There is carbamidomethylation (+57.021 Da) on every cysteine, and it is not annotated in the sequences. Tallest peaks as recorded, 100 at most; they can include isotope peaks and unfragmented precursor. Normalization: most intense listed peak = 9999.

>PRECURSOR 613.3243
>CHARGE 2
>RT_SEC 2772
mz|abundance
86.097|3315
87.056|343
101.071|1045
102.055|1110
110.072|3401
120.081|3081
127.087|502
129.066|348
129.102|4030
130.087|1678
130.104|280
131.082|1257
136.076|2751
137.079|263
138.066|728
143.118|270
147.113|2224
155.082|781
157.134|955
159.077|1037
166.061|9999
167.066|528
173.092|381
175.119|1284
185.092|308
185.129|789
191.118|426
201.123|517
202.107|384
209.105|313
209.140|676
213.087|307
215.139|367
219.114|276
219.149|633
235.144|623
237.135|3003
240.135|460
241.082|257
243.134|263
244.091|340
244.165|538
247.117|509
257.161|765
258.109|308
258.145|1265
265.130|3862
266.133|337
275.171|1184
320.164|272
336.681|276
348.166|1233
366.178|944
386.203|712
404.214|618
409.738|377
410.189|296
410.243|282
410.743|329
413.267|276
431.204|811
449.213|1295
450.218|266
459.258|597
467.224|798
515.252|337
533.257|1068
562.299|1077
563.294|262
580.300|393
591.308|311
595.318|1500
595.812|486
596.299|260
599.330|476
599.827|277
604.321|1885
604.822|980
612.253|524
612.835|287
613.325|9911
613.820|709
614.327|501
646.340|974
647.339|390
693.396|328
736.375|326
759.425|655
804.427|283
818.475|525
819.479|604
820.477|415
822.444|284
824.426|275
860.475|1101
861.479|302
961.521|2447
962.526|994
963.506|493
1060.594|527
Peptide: [Formyl]-HVTTLIEEQK (confidence 90%)
Share of listed intensity explained: 68%
Bond coverage: 9 of 9
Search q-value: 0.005
Organism: Ectocarpus siliculosus
Interpreted peaks: 86.097 is Imm-L/I; 101.071 is Imm-Q; 102.055 is Imm-E; 110.072 is Imm-H; 129.102 is y1-H2O; 130.087 is y1-NH3; 130.104 is y1-H2O+i; 138.066 is a1; 147.113 is y1; 166.061 is b1; 167.066 is b1+i; 201.123 is int VT; 215.139 is int TL; 237.135 is a2; 243.134 is int IE; 247.117 is b2-H2O; 257.161 is y2-H2O; 258.109 is int EQ; 258.145 is y2-NH3; 265.130 is b2; 266.133 is b2+i; 275.171 is y2; 348.166 is b3-H2O; 366.178 is b3; 386.203 is y3-H2O; 404.214 is y3; 449.213 is b4-H2O; 450.218 is b4-H2O+i; 467.224 is b4; 533.257 is y4; 562.299 is b5-H2O; 604.321 is precursor-H2O^2; 604.822 is precursor-H2O^2+i; 613.325 is precursor^2; 646.340 is y5; 647.339 is y5+i; 693.396 is b6; 759.425 is y6; 804.427 is b7-H2O; 860.475 is y7; 861.479 is y7+i; 961.521 is y8; 962.526 is y8+i; 1060.594 is y9

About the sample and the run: Sample: Ectocarpus siliculosus. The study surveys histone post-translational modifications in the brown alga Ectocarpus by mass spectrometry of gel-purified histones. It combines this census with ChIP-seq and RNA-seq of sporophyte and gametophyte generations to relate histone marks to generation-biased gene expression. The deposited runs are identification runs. The sample: strain: Ec32; material: histones from isolated nuclei; extract: acid-extracted histones, SDS-PAGE gel band, protease digest. Enzyme: trypsin. MS/MS on Q Exactive HF-X, fragmentation by HCD.